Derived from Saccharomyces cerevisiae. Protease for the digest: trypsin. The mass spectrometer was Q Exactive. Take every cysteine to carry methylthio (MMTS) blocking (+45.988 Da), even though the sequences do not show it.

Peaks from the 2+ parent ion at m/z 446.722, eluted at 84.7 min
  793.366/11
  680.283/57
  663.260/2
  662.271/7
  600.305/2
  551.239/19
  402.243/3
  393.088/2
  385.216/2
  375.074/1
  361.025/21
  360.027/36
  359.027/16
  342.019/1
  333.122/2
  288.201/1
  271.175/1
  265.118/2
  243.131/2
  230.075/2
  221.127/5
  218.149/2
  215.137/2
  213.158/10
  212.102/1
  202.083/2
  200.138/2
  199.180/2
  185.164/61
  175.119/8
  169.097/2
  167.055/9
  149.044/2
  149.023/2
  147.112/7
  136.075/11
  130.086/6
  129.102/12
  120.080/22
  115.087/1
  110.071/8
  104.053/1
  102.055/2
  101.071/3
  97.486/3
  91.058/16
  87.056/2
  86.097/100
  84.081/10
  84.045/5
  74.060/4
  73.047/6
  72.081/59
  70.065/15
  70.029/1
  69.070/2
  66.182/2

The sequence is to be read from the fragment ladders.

The precursor m/z of 446.722 at charge 2+ translates to a neutral mass of 891.429 Da.

The y series goes from the C-terminus, and its starting value is water plus a proton (19.018):
y1 175.119: +156.101 = R
y2 288.201: +113.082 = L/I
y3 402.243: +114.042 = N
y4 551.239: +148.996 = C(+45.99)
y5 680.283: +129.044 = E
y6 793.366: +113.083 = L/I
From: last y ion; to: whole peptide (MH+); difference: 99.07 = V

Matched peptide: VIECNIR. Calculated mass: 891.431 Da. The ladders do not distinguish L from I.

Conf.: high, 99%
Explained peaks: 175.119 y1; 288.201 y2; 402.243 y3; 551.239 y4; 680.283 y5; 793.366 y6; 213.158 b2; 271.175 y2-NH3; 385.216 y3-NH3; 662.271 y5-H2O; 663.260 y5-NH3; 185.164 a2; 215.137 int. IE-CO; 243.131 int. IE; 375.074 int. ECN-H2O; 393.088 int. ECN; 72.081 imm(V); 84.045 imm(E-H2O); 86.097 imm(L/I); 87.056 imm(N); 102.055 imm(E)